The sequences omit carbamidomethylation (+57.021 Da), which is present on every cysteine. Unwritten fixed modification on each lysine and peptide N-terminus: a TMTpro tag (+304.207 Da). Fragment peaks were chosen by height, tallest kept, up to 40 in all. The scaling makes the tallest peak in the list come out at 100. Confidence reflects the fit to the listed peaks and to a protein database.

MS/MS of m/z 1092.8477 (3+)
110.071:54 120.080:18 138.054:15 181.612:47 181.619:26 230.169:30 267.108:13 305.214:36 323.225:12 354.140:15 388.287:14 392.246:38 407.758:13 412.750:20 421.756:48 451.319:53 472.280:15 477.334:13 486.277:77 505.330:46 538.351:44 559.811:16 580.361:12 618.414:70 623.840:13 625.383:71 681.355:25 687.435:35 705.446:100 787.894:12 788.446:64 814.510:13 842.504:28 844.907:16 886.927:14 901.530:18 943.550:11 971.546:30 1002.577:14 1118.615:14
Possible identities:
* SLLSHEFQDETDT[Phospho]EEETLYSSK (prob. 50%)
* SLLSHEFQDET[Phospho]DTEEETLYSSK (prob. 45%)
Protein: Carboxypeptidase D (CPD, O75976) | Taxon: Homo sapiens
Identified fragments (best match):
110.071 54 H immonium
120.080 18 F immonium
138.054 15 n/a
181.612 47 n/a
181.619 26 n/a
230.169 30 n/a
267.108 13 int HE
305.214 36 cleaved tag
323.225 12 n/a
354.140 15 int SHE
388.287 14 n/a
392.246 38 b1
407.758 13 n/a
412.750 20 b5-H2O^2
421.756 48 b5^2
451.319 53 y1
472.280 15 n/a
477.334 13 a2
486.277 77 b6^2
505.330 46 b2
538.351 44 y2
559.811 16 b7^2
580.361 12 n/a
618.414 70 b3
623.840 13 b8^2
625.383 71 y3
681.355 25 b9^2
687.435 35 b4-H2O
705.446 100 b4
787.894 12 n/a
788.446 64 y4
814.510 13 a5
842.504 28 b5
844.907 16 b12-H2O^2
886.927 14 n/a
901.530 18 y5
943.550 11 a6
971.546 30 b6
1002.577 14 y6
1118.615 14 b7

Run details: This sample is of Homo sapiens origin. Sample conditions: strain: RPE1; material: cells; tmt mix: wild type and Cdh1 mutant, barasertib and untreated. Protease for the digest: trypsin. The mass spectrometer used was Orbitrap Eclipse, with HCD as the fragmentation method.